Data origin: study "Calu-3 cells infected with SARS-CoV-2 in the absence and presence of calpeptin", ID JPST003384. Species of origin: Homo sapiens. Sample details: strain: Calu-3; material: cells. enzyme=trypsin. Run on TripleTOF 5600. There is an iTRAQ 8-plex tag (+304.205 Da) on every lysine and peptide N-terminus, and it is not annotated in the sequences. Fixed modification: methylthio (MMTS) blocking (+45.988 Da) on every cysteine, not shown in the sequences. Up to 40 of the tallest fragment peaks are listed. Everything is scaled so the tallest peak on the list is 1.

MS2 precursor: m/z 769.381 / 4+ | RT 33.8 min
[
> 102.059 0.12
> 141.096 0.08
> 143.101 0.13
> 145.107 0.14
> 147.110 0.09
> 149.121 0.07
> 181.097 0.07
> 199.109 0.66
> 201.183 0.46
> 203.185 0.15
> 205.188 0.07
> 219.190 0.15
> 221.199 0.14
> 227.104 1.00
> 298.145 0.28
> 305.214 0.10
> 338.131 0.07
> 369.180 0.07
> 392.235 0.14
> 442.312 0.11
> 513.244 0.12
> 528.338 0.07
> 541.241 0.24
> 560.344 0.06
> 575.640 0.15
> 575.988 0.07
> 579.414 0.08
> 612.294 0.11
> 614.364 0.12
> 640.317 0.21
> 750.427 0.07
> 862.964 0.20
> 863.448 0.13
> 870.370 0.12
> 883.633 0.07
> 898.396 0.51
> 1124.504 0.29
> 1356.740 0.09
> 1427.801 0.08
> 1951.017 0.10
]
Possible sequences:
  SCVEEPEPEPEAAEGDGDKK 0.99
Monoisotopic mass: 3073.4988 Da
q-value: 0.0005
Protein: Hepatoma-derived growth factor (HDGF, P51858)
Residues: 107-126
Protein's organism: Homo sapiens
Order taken from the database: S1-C2, P6-E7, P8-E9, P10-A12, G15-D16, G17-D18
Peak annotations: {"883.633": "y2 +KK", "442.312": "y2 2+", "528.338": "y4 2+ +GD", "614.364": "y6 2+ +GD", "1356.740": "y7 +E", "1427.801": "y8 +A", "862.964": "y11 2+ +PEA", "575.640": "y11 3+", "1951.017": "y13 +PE", "541.241": "b2 +SC", "640.317": "b3 +V", "898.396": "b5 +EE", "1124.504": "b7 +PE", "513.244": "a2", "369.180": "internal PEAA", "305.214": "intact tag"}